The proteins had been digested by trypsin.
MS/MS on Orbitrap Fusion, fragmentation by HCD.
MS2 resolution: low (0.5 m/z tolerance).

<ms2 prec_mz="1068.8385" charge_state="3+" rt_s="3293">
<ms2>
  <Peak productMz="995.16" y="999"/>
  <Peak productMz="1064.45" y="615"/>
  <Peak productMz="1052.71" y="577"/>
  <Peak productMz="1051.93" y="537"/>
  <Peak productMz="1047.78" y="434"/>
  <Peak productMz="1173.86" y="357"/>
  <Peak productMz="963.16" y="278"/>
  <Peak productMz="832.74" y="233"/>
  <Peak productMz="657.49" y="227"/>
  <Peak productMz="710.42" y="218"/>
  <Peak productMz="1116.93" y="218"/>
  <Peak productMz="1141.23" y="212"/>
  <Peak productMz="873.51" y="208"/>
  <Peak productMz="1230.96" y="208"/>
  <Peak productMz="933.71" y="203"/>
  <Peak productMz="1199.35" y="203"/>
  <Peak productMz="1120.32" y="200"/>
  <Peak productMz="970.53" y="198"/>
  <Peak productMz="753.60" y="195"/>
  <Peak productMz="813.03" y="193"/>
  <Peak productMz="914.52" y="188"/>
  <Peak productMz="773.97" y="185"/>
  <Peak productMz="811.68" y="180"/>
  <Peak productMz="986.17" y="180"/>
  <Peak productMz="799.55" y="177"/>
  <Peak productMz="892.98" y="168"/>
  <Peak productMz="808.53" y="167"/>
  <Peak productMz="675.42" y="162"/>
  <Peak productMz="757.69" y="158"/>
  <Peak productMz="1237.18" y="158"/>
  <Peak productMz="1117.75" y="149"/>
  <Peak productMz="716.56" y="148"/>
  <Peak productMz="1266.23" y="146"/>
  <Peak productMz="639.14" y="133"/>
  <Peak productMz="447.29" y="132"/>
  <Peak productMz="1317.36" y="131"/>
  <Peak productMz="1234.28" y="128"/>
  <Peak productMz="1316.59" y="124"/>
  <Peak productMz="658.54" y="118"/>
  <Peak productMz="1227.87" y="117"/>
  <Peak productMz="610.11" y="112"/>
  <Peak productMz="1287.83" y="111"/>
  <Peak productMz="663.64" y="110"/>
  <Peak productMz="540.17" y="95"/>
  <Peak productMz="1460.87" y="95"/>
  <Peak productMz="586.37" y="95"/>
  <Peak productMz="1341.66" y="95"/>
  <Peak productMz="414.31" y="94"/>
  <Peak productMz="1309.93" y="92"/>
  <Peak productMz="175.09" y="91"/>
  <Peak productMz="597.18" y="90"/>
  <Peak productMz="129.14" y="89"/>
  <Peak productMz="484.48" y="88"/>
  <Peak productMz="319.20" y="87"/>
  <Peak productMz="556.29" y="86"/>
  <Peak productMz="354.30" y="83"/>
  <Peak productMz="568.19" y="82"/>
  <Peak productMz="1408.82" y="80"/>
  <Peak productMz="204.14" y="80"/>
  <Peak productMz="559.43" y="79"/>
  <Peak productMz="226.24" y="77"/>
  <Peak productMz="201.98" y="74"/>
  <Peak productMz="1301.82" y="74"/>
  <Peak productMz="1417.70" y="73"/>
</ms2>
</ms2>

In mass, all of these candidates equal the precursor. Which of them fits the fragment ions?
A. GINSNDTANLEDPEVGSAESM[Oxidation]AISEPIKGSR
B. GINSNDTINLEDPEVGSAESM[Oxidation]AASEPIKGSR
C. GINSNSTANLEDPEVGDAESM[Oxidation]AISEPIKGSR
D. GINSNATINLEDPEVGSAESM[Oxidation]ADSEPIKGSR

Answer C: GINSNSTANLEDPEVGDAESM[Oxidation]AISEPIKGSR. b and y ions matched in the spectrum: 9 for A, 6 for B, 16 for C and 8 for D.

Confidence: 0.99
Annotated peaks: y1 = 175.09; y3 = 319.20; y4 = 447.29; y6 = 657.49; y8 = 873.51; y16 2+ = 832.74; y19 2+ = 995.16; y20 2+ = 1052.71; y21 2+ = 1116.93; y22 2+ = 1173.86; y23 2+ = 1230.96; y24 2+ = 1266.23; y25 2+ = 1316.59; y28 2+ = 1460.87; b18 2+ = 892.98; y19-H2O 2+ = 986.17; b4-H2O = 354.30; b6-NH3 = 556.29; y6 isotope = 658.54